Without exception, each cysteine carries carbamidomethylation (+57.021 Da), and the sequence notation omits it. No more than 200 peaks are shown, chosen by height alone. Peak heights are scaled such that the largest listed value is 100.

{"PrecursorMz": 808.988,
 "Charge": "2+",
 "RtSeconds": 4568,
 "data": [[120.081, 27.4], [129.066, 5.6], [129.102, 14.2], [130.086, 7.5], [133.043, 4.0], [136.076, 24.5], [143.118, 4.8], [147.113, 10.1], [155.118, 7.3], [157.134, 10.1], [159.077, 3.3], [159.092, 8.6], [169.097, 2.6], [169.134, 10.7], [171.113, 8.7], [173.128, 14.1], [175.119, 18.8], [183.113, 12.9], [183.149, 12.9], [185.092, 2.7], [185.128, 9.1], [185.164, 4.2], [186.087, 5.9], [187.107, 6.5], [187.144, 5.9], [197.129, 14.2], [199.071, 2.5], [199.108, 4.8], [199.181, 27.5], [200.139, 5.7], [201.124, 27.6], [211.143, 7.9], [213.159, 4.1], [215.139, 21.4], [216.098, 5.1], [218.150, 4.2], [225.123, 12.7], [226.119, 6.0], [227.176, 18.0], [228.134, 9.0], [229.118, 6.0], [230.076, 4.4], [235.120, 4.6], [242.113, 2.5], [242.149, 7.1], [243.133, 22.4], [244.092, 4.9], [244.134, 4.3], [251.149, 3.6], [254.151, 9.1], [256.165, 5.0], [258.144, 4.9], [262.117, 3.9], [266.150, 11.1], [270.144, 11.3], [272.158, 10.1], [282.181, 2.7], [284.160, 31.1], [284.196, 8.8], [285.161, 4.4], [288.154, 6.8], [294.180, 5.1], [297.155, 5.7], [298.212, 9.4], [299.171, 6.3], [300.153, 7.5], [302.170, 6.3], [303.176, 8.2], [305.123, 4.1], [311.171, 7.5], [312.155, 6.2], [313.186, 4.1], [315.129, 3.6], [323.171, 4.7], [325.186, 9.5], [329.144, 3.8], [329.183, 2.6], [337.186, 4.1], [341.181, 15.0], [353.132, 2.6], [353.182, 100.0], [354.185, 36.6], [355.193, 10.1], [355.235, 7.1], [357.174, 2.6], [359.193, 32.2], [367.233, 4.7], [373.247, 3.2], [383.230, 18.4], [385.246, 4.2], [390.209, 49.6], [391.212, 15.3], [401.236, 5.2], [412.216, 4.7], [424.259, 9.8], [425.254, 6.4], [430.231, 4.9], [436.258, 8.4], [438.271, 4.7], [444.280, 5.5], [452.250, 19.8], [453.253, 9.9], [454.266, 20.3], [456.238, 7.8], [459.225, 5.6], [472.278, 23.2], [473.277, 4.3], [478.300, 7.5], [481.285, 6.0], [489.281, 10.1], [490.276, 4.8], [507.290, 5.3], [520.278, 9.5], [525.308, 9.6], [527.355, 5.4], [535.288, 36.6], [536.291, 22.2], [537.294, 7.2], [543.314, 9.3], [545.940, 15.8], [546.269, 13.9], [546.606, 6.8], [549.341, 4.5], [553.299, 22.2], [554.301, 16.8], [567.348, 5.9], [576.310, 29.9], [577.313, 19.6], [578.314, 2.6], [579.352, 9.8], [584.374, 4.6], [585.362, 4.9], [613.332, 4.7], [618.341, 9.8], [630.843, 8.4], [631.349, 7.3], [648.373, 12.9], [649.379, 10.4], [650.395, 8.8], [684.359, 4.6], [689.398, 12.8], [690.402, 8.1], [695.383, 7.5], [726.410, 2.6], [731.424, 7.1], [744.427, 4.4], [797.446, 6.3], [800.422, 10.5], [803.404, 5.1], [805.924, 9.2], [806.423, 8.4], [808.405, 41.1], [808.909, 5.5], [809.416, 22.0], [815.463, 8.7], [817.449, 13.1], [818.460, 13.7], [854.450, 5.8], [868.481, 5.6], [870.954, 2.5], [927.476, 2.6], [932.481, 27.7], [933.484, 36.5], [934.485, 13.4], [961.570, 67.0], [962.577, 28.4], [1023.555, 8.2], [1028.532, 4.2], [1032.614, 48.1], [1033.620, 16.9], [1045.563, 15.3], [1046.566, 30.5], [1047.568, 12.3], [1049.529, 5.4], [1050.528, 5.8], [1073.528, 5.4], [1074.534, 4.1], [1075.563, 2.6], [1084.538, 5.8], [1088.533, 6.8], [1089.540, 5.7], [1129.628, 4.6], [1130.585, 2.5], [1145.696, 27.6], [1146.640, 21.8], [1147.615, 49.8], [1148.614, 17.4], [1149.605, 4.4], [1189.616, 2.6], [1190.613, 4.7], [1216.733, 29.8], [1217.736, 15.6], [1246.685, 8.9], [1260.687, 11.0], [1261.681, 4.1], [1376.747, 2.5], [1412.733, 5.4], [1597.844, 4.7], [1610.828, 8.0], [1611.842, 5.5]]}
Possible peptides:
- ISTVAIAPTLATFLAK (prob. 99%)
Chemical formula: C76H129N17O21
Monoisotopic mass: 1615.9549 Da
Share of listed intensity explained: 27%
Bonds covered: 11 of 15
Taxon: Psylliodes chrysocephalus
Order not fixed by the main ion series: I1-S2, P8-L10, F13-L14
Explained peaks:
* 147.113 = y1
* 218.150 = y2
* 478.300 = y4
* 579.352 = y5
* 650.395 = y6
* 961.570 = y9
* 481.285 = y9++
* 1032.614 = y10
* 1145.696 = y11
* 1216.733 = y12
* 201.124 = b2
* 302.170 = b3
* 401.236 = b4
* 472.278 = b5
* 585.362 = b6
* 129.102 = y1-H2O
* 130.086 = y1-NH3
* 200.139 = y2-H2O
* 183.113 = b2-H2O
* 284.160 = b3-H2O
* 383.230 = b4-H2O
* 454.266 = b5-H2O
* 567.348 = b6-H2O
* 173.128 = a2
* 373.247 = a4
* 444.280 = a5
* 256.165 = int AIA
* 270.144 = int APT
* 282.181 = int IAP
* 284.196 = int VAI
* 288.154 = int STV
* 355.235 = int VAIA
* 359.193 = int STVA
* 385.246 = int TVAI
* 631.349 = int PTLATF
* 120.081 = imm(F)
* 285.161 = b3-H2O isotope
* 473.277 = b5 isotope
* 962.577 = y9 isotope
* 1033.620 = y10 isotope
* 1217.736 = y12 isotope

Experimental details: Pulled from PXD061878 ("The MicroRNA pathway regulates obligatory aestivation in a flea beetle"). The sample was taken from Psylliodes chrysocephalus. The sample: material: whole body, adult females (pool of 4). Protease: trypsin. The fragmentation method was HCD, and the measurements were made on Q Exactive.